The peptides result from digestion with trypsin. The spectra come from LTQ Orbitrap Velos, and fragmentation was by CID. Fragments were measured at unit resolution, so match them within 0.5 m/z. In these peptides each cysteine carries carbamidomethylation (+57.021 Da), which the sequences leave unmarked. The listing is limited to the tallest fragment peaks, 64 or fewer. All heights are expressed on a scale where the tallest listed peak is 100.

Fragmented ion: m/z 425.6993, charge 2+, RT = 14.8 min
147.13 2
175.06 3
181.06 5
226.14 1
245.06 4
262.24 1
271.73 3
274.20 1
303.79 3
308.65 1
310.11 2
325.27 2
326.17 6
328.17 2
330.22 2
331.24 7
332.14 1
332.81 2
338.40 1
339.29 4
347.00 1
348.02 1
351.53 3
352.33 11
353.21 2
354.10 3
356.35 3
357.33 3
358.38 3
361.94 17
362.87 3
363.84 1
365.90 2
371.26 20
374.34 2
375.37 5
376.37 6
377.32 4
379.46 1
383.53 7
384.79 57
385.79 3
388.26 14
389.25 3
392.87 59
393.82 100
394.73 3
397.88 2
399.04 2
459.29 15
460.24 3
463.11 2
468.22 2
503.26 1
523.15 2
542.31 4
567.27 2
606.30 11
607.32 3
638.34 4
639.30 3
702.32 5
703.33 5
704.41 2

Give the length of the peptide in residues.
It contains 8 residues.

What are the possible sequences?
M[+15.9949]PM[+15.9949]AGGVR
ID confidence: very high, 99%

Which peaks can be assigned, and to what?
- 371.26: y(4)-NH3
- 459.29: y(5)
- 388.26: y(4)
- 352.33: y(7)(2+)
- 606.30: y(6)
- 331.24: y(3)
- 703.33: y(7)
- 245.06: b(2)
- 175.06: y(1)
- 607.32: y(6) M+1
- 389.25: y(4) M+1
- 460.24: y(5) M+1
- 463.11: b(4)
- 704.41: y(7) M+1

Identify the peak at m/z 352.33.
The annotation at m/z 352.33 is y(7)(2+), which stands for the last 7 residues (PMAGGVR), charge 2+.

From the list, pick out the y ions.
y1, y3, y4, y5, y6 and y7.